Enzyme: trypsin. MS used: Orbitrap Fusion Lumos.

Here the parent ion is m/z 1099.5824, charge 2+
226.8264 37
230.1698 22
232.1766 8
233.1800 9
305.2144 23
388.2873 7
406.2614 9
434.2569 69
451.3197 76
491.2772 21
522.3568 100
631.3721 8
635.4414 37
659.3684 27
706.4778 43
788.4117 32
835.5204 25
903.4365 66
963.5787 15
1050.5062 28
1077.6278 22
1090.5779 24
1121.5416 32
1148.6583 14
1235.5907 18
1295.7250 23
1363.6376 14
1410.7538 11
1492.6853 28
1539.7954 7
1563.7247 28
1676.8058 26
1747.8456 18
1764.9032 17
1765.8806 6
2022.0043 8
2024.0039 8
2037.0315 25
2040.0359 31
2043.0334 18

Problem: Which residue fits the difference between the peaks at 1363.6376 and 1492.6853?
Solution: Observed difference: 129.0477. Matching residue: glutamate (E). Residue mass: 129.0426.

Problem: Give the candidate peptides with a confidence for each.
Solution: (tmtpro)-EGPAEDFANQEAIAK(tmtpro)
Posterior probability: 99%

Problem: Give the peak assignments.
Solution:
ion	m/z
y1 +K(tmtpro)	451.3197
y2 +A	522.3568
y3 +I	635.4414
y4 +A	706.4778
y5 +E	835.5204
y6 +Q	963.5787
y7 +N	1077.6278
y8 +A	1148.6583
y9 +F	1295.7250
y10 +D	1410.7538
y11 +E	1539.7954
y14 +GPA	1764.9032
b1 +(tmtpro)-E	434.2569
b2 +G	491.2772
b4 +PA	659.3684
b5 +E	788.4117
b6 +D	903.4365
b7 +F	1050.5062
b8 +A	1121.5416
b9 +N	1235.5907
b10 +Q	1363.6376
b11 +E	1492.6853
b12 +A	1563.7247
b13 +I	1676.8058
b14 +A	1747.8456
a1	406.2614
a4	631.3721
prec-H2O²⁺	1090.5779
cleaved tag	305.2144

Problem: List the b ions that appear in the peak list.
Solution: b1, b2, b4, b5, b6, b7, b8, b9, b10, b11, b12, b13 and b14.